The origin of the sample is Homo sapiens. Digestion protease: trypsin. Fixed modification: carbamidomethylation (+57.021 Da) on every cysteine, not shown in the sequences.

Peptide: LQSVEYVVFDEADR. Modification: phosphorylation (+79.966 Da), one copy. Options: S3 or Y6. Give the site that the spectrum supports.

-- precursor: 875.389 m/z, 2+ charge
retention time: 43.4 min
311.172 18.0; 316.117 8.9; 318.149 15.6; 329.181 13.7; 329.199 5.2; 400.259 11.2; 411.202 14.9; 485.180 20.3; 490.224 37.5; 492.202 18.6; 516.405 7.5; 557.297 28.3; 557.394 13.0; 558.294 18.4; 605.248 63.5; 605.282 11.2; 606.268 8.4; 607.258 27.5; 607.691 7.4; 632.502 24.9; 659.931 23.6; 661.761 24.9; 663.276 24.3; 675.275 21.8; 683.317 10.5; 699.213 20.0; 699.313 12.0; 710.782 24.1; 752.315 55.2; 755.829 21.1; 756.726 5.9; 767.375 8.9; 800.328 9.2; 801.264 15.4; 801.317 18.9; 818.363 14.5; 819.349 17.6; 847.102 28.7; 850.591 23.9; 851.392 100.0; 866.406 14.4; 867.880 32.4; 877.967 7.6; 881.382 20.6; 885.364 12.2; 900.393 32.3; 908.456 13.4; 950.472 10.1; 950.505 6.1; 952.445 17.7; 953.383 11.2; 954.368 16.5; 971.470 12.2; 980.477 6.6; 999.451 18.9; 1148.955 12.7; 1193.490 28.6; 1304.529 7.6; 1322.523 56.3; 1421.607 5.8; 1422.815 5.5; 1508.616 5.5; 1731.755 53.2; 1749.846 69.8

The residue carrying it is Y6: LQSVEY(ph)VVFDEADR. The site that agrees with b5 at 557.297, y9 at 1193.490 and y10 at 1322.523 is Y6 and not S3.

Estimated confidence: very high, 99%
Matched peaks: 851.392 = y7, 605.248 = y5, 1322.523 = y10, 752.315 = y6, 490.224 = y4, 1193.490 = y9, 557.297 = b5, 661.761 = y10 2+, 881.382 = b7-H2O, 311.172 = b3-H2O, 329.181 = b3, 950.472 = y8, 800.328 = b6, 1304.529 = y10-H2O, 1421.607 = y11, 1508.616 = y12